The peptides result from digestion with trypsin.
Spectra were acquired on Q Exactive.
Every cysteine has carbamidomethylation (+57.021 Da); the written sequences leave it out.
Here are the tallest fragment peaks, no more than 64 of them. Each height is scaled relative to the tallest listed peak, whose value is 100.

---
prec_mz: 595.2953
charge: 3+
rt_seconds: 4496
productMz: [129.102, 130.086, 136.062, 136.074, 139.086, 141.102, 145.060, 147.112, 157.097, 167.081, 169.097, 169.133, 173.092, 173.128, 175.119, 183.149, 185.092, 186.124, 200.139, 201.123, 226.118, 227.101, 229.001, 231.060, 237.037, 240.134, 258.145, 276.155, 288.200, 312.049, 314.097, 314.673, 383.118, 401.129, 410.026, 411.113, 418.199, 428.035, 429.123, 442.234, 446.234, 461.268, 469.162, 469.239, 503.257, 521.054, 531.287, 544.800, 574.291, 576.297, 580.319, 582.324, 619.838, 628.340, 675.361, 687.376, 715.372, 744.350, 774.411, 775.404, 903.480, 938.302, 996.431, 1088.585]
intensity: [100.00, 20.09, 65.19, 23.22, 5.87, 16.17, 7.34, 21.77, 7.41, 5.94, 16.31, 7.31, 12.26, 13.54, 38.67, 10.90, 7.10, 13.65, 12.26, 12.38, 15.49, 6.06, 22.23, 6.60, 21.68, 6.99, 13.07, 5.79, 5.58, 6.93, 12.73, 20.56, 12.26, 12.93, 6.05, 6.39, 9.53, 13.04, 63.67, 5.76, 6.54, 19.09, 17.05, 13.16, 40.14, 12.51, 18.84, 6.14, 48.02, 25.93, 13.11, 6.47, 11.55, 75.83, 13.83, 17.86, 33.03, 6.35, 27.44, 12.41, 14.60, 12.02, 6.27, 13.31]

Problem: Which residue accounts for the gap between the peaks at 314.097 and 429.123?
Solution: With a residue mass of 115.027, aspartate (D) matches the gap of 115.026.

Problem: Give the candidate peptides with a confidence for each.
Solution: (-17.03)-QSDDVPAGKDIVDGKEK
Confidence in the match: confident

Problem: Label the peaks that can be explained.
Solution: y1-H2O+ at 129.102, y1-NH3+ at 130.086, y1+ at 147.112, int. PAG at 226.118, y2-H2O+ at 258.145, y2+ at 276.155, b3+ at 314.097, a4+ at 401.129, b4-H2O+ at 411.113, b4+ at 429.123, y4+ at 461.268, int. PAGKD at 469.239, y10++ at 544.800, y5+ at 576.297, y11++ at 580.319, int. PAGKDI at 582.324, y12-H2O++ at 619.838, y6+ at 675.361, y8+ at 903.480, b10+ at 996.431, y10+ at 1088.585

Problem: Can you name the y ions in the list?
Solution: y1, y2, y4, y5, y6, y8, y10 and y11.

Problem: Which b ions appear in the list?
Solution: b3, b4 and b10.

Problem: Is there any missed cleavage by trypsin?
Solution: 2 missed, following K9 and K15.

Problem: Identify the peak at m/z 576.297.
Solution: The annotation at m/z 576.297 is y5+, which stands for the last 5 residues (DGKEK), charge 1+.